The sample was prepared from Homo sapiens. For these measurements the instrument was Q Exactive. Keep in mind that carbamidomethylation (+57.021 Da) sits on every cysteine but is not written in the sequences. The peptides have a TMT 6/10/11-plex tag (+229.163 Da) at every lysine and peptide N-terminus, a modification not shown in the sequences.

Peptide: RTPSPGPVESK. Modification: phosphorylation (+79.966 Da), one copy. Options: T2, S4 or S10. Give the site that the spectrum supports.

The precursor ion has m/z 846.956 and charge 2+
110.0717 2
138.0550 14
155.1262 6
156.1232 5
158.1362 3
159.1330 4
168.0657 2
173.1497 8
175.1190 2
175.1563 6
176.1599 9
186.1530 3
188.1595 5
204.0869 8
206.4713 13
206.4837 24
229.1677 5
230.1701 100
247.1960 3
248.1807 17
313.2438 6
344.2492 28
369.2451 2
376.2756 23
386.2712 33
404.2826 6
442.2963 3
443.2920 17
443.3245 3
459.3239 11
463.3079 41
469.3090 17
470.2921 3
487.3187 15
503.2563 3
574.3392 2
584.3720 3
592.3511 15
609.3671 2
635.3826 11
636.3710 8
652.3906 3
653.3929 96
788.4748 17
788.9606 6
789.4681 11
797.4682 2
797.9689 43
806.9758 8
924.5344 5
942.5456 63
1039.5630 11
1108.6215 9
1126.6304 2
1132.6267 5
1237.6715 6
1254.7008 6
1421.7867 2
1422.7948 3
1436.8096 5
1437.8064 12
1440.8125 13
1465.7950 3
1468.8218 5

site: S4 | peptide: RTPS[+79.9663]PGPVESK. S4 fits b(2) at 487.3187 and b(3) at 584.3720; the alternative, T2, fails to. Evidence: y(2) at 463.3079, y(5) at 788.4748 and y(7) at 942.5456. Fits S4. Does not fit S10.

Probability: 99%
What each peak is: 230.17 is intact tag, 376.28 is y(1), 386.27 is b(1), 459.32 is a(2), 463.31 is y(2), 469.31 is b(2)-H2O, 470.29 is b(2)-NH3, 487.32 is b(2), 574.34 is y(3)-H2O, 584.37 is b(3), 592.35 is y(3), 653.39 is b(4)-H3PO4, 788.47 is y(5), 789.47 is y(5) M+1, 797.97 is prec-H3PO4^2, 924.53 is y(7)-H2O, 942.55 is y(7), 1108.62 is y(9)-H3PO4, 1132.63 is b(9)-H3PO4